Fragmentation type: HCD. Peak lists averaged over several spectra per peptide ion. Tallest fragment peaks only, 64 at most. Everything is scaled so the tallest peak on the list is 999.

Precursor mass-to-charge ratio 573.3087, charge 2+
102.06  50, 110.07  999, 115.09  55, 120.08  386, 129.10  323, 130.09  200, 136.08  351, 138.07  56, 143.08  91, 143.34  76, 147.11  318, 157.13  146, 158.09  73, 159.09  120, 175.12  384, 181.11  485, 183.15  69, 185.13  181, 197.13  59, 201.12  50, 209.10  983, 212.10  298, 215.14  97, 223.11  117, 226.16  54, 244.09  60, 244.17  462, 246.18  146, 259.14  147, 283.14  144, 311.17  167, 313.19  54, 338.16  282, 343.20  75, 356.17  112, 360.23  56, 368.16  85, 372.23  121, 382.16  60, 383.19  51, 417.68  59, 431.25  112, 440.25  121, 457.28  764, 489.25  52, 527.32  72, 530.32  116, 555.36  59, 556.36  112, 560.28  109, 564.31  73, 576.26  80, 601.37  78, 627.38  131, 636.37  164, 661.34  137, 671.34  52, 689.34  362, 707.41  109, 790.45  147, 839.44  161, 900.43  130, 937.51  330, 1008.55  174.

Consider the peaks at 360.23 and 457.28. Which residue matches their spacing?
Gap of 97.05 observed, consistent with residue mass 97.05 for proline (P).

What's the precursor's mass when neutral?
Subtract 1.00728 from the m/z and multiply the result by 2: 1144.603 Da.

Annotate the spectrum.
147.11: y1 +K | 246.18: y2 +V | 360.23: y3 +N | 457.28: y4 +P | 627.38: y6 +GL | 790.45: y7 +Y | 937.51: y8 +F | 1008.55: y9 +A | 209.10: b2 +HA | 356.17: b3 +F | 576.26: b5 +YG | 689.34: b6 +L | 900.43: b8 +PN | 129.10: y1-H2O | 130.09: y1-NH3 | 343.20: y3-NH3 | 440.25: y4-NH3 | 338.16: b3-H2O | 671.34: b6-H2O | 181.11: a2 | 661.34: a6 | 564.31: precursor-H2O++ | 212.10: internal-PN | 311.17: internal-PNV | 368.16: internal-FYG | 110.07: imm H | 120.08: imm F | 136.08: imm Y

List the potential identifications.
HAFYGLPNVK
Match probability: 0.99
Alternatives: none found

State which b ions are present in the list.
b2, b3, b5, b6 and b8.